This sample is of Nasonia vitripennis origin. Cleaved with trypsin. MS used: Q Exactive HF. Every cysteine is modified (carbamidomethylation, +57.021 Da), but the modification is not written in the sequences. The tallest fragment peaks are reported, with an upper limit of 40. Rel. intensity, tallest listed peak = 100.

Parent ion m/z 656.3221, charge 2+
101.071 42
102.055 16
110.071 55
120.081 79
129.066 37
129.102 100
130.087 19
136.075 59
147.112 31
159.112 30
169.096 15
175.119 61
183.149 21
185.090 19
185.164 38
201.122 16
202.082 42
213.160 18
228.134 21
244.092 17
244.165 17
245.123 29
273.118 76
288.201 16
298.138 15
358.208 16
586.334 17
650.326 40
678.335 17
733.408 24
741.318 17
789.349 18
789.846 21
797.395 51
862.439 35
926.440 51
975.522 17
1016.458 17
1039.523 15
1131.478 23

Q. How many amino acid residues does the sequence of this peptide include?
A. A total of 13 residues.

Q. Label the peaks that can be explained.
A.
- 175.119: y1 +R
- 288.201: y2 +L
- 650.326: y6
- 797.395: y7 +F
- 926.440: y8 +E
- 1039.523: y9 +I
- 202.082: b3 +SGG
- 273.118: b4 +A
- 862.439: y8-CH4SO
- 975.522: y9-CH4SO
- 245.123: a4
- 102.055: imm. E
- 120.081: imm. F

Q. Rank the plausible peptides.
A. SGGAIEFGSAM[Oxidation]LR
Estimated confidence: 99%

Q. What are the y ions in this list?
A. y1, y2, y6, y7, y8 and y9.

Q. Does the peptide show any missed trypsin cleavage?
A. No missed sites.

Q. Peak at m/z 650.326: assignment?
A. The signal at m/z 650.326 corresponds to y6, namely the last 6 residues (GSAMLR), charge 1+.

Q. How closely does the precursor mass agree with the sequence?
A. The calculated m/z equals 656.3217; accordingly, the error equals +0.6 ppm.